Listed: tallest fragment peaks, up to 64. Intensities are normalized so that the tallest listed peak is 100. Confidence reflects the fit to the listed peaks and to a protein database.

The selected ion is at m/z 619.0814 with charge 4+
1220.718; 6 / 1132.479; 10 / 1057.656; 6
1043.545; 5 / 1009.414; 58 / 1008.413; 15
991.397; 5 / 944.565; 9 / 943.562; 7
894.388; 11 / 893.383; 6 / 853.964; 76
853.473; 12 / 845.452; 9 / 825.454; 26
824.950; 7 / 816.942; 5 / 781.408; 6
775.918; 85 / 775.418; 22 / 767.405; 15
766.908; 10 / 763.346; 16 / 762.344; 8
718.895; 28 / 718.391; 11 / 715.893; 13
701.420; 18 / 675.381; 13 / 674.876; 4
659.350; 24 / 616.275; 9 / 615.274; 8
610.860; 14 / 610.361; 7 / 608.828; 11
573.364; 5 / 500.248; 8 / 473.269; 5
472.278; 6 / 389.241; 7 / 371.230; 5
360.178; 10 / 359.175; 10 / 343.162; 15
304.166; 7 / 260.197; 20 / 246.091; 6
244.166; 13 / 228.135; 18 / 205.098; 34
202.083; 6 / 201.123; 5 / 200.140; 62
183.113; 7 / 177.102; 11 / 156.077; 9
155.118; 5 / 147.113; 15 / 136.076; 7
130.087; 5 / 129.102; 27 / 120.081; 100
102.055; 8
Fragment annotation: 147.113 is y1; 244.166 is y2; 472.278 is y4; 608.828 is y11^2; 659.350 is y12^2; 715.893 is y13^2; 129.102 is y1-18; 130.087 is y1-17; 102.055 is imm. E
Putative peptide: VKELLEDSEITSTDIKAEVEPK, 0.90
Modifications: none; Calculated mass: 2472.2847 Da; Precursor error: +4.8 ppm; Explained intensity: 12%; Source protein: F420-non-reducing hydrogenase subunit alpha (vhuA, Q6LWL5); Organism: Methanococcus maripaludis
Likely also present: FGVNSEYLNKGAAIEIK (3+, m/z 618.33): 205.098 is b2; 260.197 is y2; 304.166 is b3; 389.241 is y3; 573.364 is y5; 701.420 is y7; 943.562 is y9

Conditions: The study's record names Nitratidesulfovibrio vulgaris str. Hildenborough and Methanococcus maripaludis S2. Sample conditions: treatment: monoculture; material: whole cells; medium: CCMA medium, anaerobic, 37 °C; time: stationary phase. Cleavage enzyme: trypsin. The instrument was Orbitrap Exploris 480, and the fragmentation method was HCD.